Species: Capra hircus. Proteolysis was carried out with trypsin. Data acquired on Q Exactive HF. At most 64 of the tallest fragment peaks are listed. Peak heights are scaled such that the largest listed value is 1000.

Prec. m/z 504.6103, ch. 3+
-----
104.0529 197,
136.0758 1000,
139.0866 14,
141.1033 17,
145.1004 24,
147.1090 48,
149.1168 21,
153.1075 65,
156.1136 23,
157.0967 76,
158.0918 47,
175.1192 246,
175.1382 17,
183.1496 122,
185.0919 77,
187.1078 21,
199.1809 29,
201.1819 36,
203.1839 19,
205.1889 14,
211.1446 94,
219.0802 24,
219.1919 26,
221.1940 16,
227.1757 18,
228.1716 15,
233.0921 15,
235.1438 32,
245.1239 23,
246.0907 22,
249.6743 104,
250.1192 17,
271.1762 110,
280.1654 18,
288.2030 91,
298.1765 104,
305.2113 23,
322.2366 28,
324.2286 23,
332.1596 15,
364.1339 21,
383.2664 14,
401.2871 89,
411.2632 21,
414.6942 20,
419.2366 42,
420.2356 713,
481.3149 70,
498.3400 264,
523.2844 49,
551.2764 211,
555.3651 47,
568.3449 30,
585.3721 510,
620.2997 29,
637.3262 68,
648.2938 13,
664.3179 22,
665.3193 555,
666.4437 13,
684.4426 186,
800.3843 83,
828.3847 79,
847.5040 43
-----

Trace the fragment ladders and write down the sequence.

For precursor m/z 504.6103 and charge 3+: neutral mass 1510.809 Da.

y series, read from the C-terminus, starting from water plus a proton (19.018):
y1 175.1192: +156.1014 = R
y2 288.2030: +113.0838 = L/I
y3 401.2871: +113.0841 = L/I
y4 498.3400: +97.0529 = P
y5 585.3721: +87.0321 = S
y6 684.4426: +99.0705 = V
y7 847.5040: +163.0614 = Y
Gap from the last y ion to MH+: 664.31 = a gap that this step does not resolve

b ladder, read from the N-terminal end, beginning with a proton (1.007):
b1 420.2356: +419.2283 = D with the terminal +304.21
b2 551.2764: +131.0408 = M
b3 665.3193: +114.0429 = N
b4 828.3847: +163.0654 = Y

The matching peptide is (itraq8)-DMNYVSPIIR; 1510.812 Da is its calculated mass. Telling L from I takes more than these masses.

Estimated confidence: high
Assigned peaks:
* 136.0758 = imm(Y)
* 420.2356 = b1
* 665.3193 = b3
* 585.3721 = y5
* 498.3400 = y4
* 175.1192 = y1
* 551.2764 = b2
* 104.0529 = imm(M)
* 684.4426 = y6
* 183.1496 = internal PI-CO
* 271.1762 = y2-NH3
* 298.1765 = internal SPI
* 249.6743 = y4 2+
* 211.1446 = internal PI
* 288.2030 = y2
* 401.2871 = y3
* 828.3847 = b4
* 185.0919 = internal SP
* 157.0967 = internal SP-CO
* 481.3149 = y4-NH3
* 637.3262 = a3
* 523.2844 = a2
* 158.0918 = y1-NH3
* 847.5040 = y7
* 568.3449 = y5-NH3
* 199.1809 = internal II-CO
* 324.2286 = internal PII
* 305.2113 = intact tag
* 246.0907 = internal MN
* 187.1078 = internal VS
* 411.2632 = internal SPII
* 227.1757 = internal II
* 280.1654 = internal SPI-H2O
* 648.2938 = b3-NH3